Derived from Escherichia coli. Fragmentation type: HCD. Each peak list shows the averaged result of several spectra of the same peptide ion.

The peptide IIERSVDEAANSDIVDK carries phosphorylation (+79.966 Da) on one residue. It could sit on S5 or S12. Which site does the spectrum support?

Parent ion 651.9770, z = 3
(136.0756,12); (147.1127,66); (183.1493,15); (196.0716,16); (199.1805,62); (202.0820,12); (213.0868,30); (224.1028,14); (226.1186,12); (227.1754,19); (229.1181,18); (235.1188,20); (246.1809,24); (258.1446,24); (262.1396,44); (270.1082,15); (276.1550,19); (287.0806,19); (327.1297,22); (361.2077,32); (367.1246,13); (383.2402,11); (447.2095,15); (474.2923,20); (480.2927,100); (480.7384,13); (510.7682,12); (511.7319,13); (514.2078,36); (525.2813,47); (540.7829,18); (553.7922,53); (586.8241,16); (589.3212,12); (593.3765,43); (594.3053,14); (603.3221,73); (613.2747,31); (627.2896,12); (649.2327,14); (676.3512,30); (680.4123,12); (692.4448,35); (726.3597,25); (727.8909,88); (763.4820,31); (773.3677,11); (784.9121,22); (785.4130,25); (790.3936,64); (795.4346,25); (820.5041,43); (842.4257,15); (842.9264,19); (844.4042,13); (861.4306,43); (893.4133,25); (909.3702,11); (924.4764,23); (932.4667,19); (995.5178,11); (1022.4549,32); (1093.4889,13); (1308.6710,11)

The modification is assigned to S5: IIERS[+79.9663]VDEAANSDIVDK. Agreement with y7+ at 790.3936, y8+ at 861.4306 and b8+ at 1022.4549 is found for S5 but not for S12.

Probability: 99%
Annotated peaks: 147.11: y1+ | 790.39: y7+ | 199.18: a2+ | 262.14: y2+ | 861.43: y8+ | 361.21: y3+ | 1022.45: b8+ | 676.35: y6+ | 893.41: b7+ | 795.43: b7-H3PO4+ | 924.48: b8-H3PO4+ | 474.29: y4+ | 932.47: y9+ | 227.18: b2+ | 447.21: b7++ | 844.40: y8-NH3+ | 511.73: b8++ | 1093.49: b9+ | 589.32: y5+ | 680.41: b6-H3PO4+ | 995.52: b9-H3PO4+ | 773.37: y7-NH3+